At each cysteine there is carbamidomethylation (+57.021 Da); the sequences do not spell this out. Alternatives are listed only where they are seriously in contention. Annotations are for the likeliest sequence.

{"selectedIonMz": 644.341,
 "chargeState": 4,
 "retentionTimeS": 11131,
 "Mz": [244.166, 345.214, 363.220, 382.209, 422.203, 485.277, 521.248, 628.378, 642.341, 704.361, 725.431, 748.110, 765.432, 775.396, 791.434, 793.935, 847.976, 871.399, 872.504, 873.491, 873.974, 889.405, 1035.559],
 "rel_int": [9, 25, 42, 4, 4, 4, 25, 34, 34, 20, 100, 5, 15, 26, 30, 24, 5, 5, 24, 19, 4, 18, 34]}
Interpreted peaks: 628.38: y5 | 725.43: y6 +P | 363.22: y6++ | 872.50: y7 +F | 1035.56: y8 +Y | 765.43: y13++ | 793.94: y14++ +G | 889.41: b7 | 871.40: b7-H2O | 382.21: int PGLN
Peptide call: FGKYYETVGPGLNIYFPPIDRK (confidence 0.90)
Chemical formula: C124H180N28O32; Calculated monoisotopic mass: 2573.3318 Da; Matched intensity: 59%; Bond coverage: 7 of 21; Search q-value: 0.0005; Protein: Protein HflK (hflK, Q88DD5); Location: 114-135

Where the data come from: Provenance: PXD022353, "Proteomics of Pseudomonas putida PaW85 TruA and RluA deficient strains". Species of origin: Pseudomonas putida KT2440. The sample: strain: PaW85 (KT2440 isogenic); material: whole cells; genotype: wild type; medium: M9 glucose + casamino acids; time: mid-log phase. The digest was prepared with trypsin. The measurements were made on LTQ Orbitrap XL.